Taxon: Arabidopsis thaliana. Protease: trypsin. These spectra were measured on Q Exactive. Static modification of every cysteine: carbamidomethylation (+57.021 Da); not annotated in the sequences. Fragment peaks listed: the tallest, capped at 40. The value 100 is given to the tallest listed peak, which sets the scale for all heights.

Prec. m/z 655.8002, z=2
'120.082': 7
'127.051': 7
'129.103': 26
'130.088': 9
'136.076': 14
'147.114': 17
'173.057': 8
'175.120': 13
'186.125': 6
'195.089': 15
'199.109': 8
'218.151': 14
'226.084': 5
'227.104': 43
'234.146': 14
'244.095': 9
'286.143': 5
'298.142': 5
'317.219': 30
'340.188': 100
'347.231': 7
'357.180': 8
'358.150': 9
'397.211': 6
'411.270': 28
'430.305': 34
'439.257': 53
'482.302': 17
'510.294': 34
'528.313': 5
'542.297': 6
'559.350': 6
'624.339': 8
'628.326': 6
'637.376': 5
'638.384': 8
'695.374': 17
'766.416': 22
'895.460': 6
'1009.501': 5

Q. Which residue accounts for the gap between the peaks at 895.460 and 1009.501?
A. Gap 114.041: asparagine (N), residue mass 114.043.

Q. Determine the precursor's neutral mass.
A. Subtract 1.00728 from the m/z and multiply the result by 2: 1309.586 Da.

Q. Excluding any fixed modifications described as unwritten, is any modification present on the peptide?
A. No modifications to list.

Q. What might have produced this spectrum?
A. GDENEAANYLSK (very high)

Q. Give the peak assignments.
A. 147.114 [y1+], 234.146 [y2+], 347.231 [y3+], 510.294 [y4+], 624.339 [y5+], 695.374 [y6+], 766.416 [y7+], 895.460 [y8+], 1009.501 [y9+], 173.057 [b2+], 129.103 [y1-H2O+], 130.088 [y1-NH3+], 136.076 [Y immonium]

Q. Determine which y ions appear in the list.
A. y1, y2, y3, y4, y5, y6, y7, y8 and y9.

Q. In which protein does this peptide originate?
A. GDSL esterase/lipase At4g18970 (At4g18970, Q93YW8), residues 145 to 156; the same sequence is also encoded elsewhere (other genes: 2).

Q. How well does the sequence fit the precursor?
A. Calc. m/z 655.7966, error +5.5 ppm.